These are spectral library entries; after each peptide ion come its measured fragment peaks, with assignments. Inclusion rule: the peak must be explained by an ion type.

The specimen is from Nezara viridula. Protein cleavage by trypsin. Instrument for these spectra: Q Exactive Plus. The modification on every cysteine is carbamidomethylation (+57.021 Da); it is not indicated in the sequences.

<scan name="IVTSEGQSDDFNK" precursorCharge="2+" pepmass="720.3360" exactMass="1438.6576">
<mz>102.055 120.081 129.102 130.086 147.113 161.092 171.076 173.127 185.165 189.087 199.072 201.123 213.159 217.081 261.156 296.195 314.207 408.223 512.275 523.254 614.263 638.282 711.326 711.826 725.308 836.344 853.363 910.390 1021.411 1022.416 1039.435 1126.466 1227.511</mz>
<relInt>0.02 0.02 0.09 0.02 0.06 0.06 0.08 0.02 1.00 0.08 0.02 0.08 0.59 0.05 0.14 0.03 0.12 0.11 0.02 0.11 0.03 0.07 0.02 0.03 0.26 0.02 0.07 0.47 0.03 0.03 0.16 0.32 0.71</relInt>
<assignment>"E immonium" "F immonium" "y1-H2O" "y1-NH3" "y1" "internal TS-CO" "internal TS-H2O" "internal VT-CO" "a2" "internal TS" "internal SE-H2O" "internal VT" "b2" "internal SE" "y2" "b3-H2O" "b3" "y3" "b5-H2O" "y4" "y11(2+)" "y5" "prec-H2O(2+)" "prec-NH3(2+)" "y6" "y7-NH3" "y7" "y8" "y9-H2O" "y9-H2O+i" "y9" "y10" "y11"</assignment>
</scan>
Confidence: almost certain

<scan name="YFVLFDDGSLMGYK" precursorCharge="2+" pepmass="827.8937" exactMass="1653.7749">
<mz>120.081 136.076 283.145 311.138 367.198 410.208 755.378 870.405 985.427 1132.496 1245.574 1344.658</mz>
<relInt>0.25 0.45 0.56 1.00 0.09 0.34 0.09 0.10 0.21 0.41 0.33 0.10</relInt>
<assignment>"F immonium" "Y immonium" "a2" "b2" "y3" "b3" "y7" "y8" "y9" "y10" "y11" "y12"</assignment>
</scan>
Confidence: almost certain